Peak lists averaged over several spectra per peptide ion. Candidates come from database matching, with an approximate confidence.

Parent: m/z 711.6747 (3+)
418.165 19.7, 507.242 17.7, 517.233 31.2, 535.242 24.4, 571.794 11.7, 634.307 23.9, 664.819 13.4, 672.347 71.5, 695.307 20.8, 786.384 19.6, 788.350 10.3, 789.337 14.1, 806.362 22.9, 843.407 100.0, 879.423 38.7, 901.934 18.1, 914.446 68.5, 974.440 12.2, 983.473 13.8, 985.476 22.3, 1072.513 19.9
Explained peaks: b4-H2O (418.165) | a5 (507.242) | b5-H2O (517.233) | b5 (535.242) | b6 (634.307) | y6 (672.347) | y7 (786.384) | b8-H2O (788.350) | b8-NH3 (789.337) | b8 (806.362) | y8 (843.407) | y9 (914.446) | b10 (974.440) | y10 (985.476) | y11 (1072.513)
Top candidate: SNFSVVDGPASSAAGNPDEIAK, 0.90
Modified residues: none
Calculated mass: 2132.0022 Da
Bond coverage: 10 of 21

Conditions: The sample material stems from Zea mays. Precursors were fragmented using CID.